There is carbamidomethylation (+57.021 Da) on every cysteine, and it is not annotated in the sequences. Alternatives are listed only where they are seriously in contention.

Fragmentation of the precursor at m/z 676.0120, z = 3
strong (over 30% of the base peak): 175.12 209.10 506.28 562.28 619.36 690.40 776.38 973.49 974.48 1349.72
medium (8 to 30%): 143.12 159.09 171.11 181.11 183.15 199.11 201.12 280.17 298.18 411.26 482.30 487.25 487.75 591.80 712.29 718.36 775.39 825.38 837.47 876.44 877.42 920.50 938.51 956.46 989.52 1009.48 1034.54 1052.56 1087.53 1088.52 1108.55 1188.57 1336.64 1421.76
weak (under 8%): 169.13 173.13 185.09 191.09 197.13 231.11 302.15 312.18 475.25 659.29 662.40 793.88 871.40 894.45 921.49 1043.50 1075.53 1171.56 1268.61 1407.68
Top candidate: HAPSLLAFTNPTVN(deam)SYHR 60%; else HAPSLLAFTNPTVNSYHR picked at isotope +1 35%
Protein's organism: Streptomyces rimosus
Precursor neutral mass: 2025.014 Da
Fragment annotation, assuming the first:
mz,ion
171.11,internal-PT-CO
173.13,internal-SL-CO
175.12,y1+
181.11,a2+
185.09,internal-PS
199.11,internal-PT
201.12,internal-SL
209.10,b2+
280.17,internal-PSL-H2O
298.18,internal-PSL
312.18,y2+
411.26,internal-PSLL
475.25,y3+
482.30,internal-PSLLA
487.75,y8++
506.28,b5+
562.28,y4+
619.36,b6+
659.29,y5-H2O+
662.40,a7+
690.40,b7+
776.38,y6+
837.47,b8+
877.42,y7+
920.50,b9-H2O+
938.51,b9+
956.46,y8-H2O+
974.48,y8+
1034.54,b10-H2O+
1052.56,b10+
1088.52,y9+
1171.56,y10-H2O+
1336.64,y11+
1349.72,b13+
1407.68,y12+

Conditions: The sample was obtained from Streptomyces rimosus subsp. rimosus. The sample: material: cells. The proteins underwent trypsin digestion. Acquisition instrument: Q Exactive HF. Charge deconvolution was applied to those fragments whose charge was readable.